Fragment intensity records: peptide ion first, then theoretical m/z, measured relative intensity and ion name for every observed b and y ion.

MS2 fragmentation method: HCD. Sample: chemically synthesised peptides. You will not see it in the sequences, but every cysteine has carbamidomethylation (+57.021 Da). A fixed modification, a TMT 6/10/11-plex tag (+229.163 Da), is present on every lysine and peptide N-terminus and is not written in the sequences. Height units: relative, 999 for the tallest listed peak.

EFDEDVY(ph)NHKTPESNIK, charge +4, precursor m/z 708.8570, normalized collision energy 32
359.213 110 b1
376.276 909 y1
458.769 430 y6^2+
489.360 380 y2
504.636 240 y9^3+
509.293 70 y7^2+
542.651 180 y10^3+
603.403 190 y3
605.950 839 b10^3+
621.308 410 b3
623.661 160 y11^3+
639.633 999 b11^3+
656.683 889 y12^3+
671.984 140 b12^3+
687.922 869 y8^2+
690.435 599 y4
714.998 509 b13^3+
729.792 330 b9^2+
738.040 250 y14^3+
744.008 120 b14^3+
750.351 200 b4
756.451 450 y9^2+
782.023 240 b15^3+
813.472 310 y10^2+
819.477 170 y5
819.717 220 b16^3+
825.405 140 y16^3+
865.378 909 b5
908.421 100 b10^2+
916.530 969 y6
934.987 140 y11^2+
964.446 250 b6
1017.578 230 y7
1207.476 140 b7
1321.519 160 b8

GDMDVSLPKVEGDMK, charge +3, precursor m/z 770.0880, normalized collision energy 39
287.192 90 b1
376.276 659 y1
402.219 509 b2
507.316 809 y2
533.259 100 b3
622.343 50 y3
648.286 999 b4
679.365 310 y4
681.397 589 y8^2+
701.394 350 b9^2+
737.939 140 y9^2+
747.354 240 b5
750.928 40 b10^2+
781.455 130 y10^2+
808.407 240 y5
815.450 100 b11^2+
830.989 130 y11^2+
834.386 440 b6
901.474 290 b13^2+
907.476 150 y6
947.471 220 b7
954.023 40 y13^2+
966.994 30 b14^2+
1361.786 80 y8

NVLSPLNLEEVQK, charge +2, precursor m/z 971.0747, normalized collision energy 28
344.213 260 b1
376.276 290 y1
443.282 589 b2
504.334 310 y2
556.366 759 b3
603.403 190 y3
643.398 999 b4
649.880 60 y9^2+
732.445 160 y4
853.534 110 b6
861.488 110 y5
967.577 110 b7
974.572 110 y6
1080.661 100 b8
1088.615 100 y7
1209.704 80 b9
1298.752 669 y9
1338.747 170 b10
1385.784 450 y10
1437.815 100 b11
1498.868 220 y11
1597.936 40 y12

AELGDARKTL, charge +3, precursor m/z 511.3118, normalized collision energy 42
132.102 20 y1
233.150 30 y2
301.207 120 b1
373.758 20 y4^2+
409.276 999 y5^2+
430.250 300 b2
471.764 20 b7^2+
495.301 20 y7^2+
543.334 80 b3
551.843 40 y8^2+
590.407 110 y3
600.355 100 b4
616.364 30 y9^2+
715.382 509 b5
786.419 20 b6

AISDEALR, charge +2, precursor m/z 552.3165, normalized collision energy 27
175.119 649 y1
288.203 20 y2
301.207 210 b1
359.240 440 y3
414.291 60 b2
488.283 999 y4
501.323 30 b3
616.350 679 b4
745.393 200 b5
803.426 80 y7
816.430 200 b6
929.514 160 b7

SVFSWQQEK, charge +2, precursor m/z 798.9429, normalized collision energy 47
317.202 999 b1
376.276 250 y1
416.271 529 b2
505.318 110 y2
563.339 370 b3
633.377 80 y3
650.371 270 b4
761.435 40 y4
836.450 40 b5
947.515 20 y5
964.509 20 b6

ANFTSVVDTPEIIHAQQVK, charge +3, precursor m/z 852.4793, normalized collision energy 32
301.207 154 b1
376.276 845 y1
470.282 692 y6^2+
475.344 307 y2
526.824 154 y7^2+
562.319 154 b3
583.366 77 y8^2+
603.403 307 y3
663.366 154 b4
696.414 307 y10^2+
731.461 692 y4
746.938 307 y11^2+
750.398 230 b5
802.498 999 y5
849.467 384 b6
877.470 384 b14^2+
912.988 307 b15^2+
939.557 692 y6
948.535 384 b7
977.018 77 b16^2+
997.560 384 y16^2+
1041.047 77 b17^2+
1052.641 230 y7
1063.562 692 b8
1090.581 230 b18^2+
1164.610 692 b9
1390.705 230 b11
1503.789 154 b12
1616.873 230 b13

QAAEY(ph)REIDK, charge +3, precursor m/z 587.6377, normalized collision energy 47
358.229 709 b1
376.276 999 y1
429.266 669 b2
445.269 30 y5^2+
491.303 549 y2
500.303 569 b3
514.742 70 b6^2+
566.784 110 y6^2+
579.263 30 b7^2+
604.387 220 y3
629.346 569 b4
635.805 40 b8^2+
666.824 20 y8^2+
693.319 80 b9^2+
702.342 90 y9^2+
733.429 180 y4
872.375 60 b5

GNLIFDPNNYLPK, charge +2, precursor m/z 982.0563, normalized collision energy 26
287.192 20 b1
376.276 30 y1
401.235 40 b2
473.328 999 y2
514.319 100 b3
586.413 110 y3
627.403 220 b4
749.476 30 y4
774.471 100 b5
863.519 20 y5
889.498 879 b6
1074.615 529 y7
1100.594 10 b8
1189.641 30 y8
1214.637 10 b9
1336.710 40 y9
1377.700 30 b10
1490.784 90 b11

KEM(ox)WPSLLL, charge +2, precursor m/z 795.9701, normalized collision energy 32
245.186 70 y2
525.296 260 b4^2+
542.355 130 y5
573.823 70 b5^2+
587.428 30 b1
617.339 559 b6^2+
673.881 999 b7^2+
728.434 30 y6
730.423 849 b8^2+
863.506 40 b3
1049.585 70 b4
1233.670 10 b6
1346.754 20 b7

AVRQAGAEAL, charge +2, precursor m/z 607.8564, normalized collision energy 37
132.102 150 y1
203.139 160 y2
301.207 60 b1
378.240 30 b5^2+
400.276 60 b2
406.751 50 b6^2+
442.269 110 b7^2+
506.790 999 b8^2+
542.309 410 b9^2+
556.377 40 b3
684.435 20 b4
812.494 40 b6
883.531 50 b7
914.505 50 y9
1012.574 110 b8
1083.611 30 b9